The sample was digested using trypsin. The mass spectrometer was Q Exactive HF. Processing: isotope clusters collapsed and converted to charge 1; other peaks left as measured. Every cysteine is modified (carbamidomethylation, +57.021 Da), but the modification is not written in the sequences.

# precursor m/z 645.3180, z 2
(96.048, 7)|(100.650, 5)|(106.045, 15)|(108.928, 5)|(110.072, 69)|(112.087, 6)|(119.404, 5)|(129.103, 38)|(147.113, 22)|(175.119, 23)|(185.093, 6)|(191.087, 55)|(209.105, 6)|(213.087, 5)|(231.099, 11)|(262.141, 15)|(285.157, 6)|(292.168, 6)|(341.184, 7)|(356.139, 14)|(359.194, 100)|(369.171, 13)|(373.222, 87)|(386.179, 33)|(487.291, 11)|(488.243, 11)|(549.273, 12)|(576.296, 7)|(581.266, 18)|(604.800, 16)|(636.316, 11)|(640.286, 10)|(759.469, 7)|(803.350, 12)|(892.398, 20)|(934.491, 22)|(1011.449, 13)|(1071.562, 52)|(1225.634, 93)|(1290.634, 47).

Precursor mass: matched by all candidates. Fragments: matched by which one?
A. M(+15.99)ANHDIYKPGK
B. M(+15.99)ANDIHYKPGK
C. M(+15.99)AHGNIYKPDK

M(+15.99)AHGNIYKPDK, choice C.

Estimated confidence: 0.99
Identified fragments:
m/z 110.072: Imm-H
m/z 129.103: y1-H2O
m/z 147.113: y1
m/z 185.093: PD-CO internal
m/z 191.087: a2
m/z 209.105: AH internal
m/z 213.087: PD internal
m/z 262.141: y2
m/z 285.157: GNI internal
m/z 292.168: YK internal
m/z 341.184: y3-H2O
m/z 356.139: b3
m/z 359.194: y3
m/z 487.291: y4
m/z 636.316: parent-H2O++
m/z 640.286: b6
m/z 803.350: b7
m/z 1071.562: y9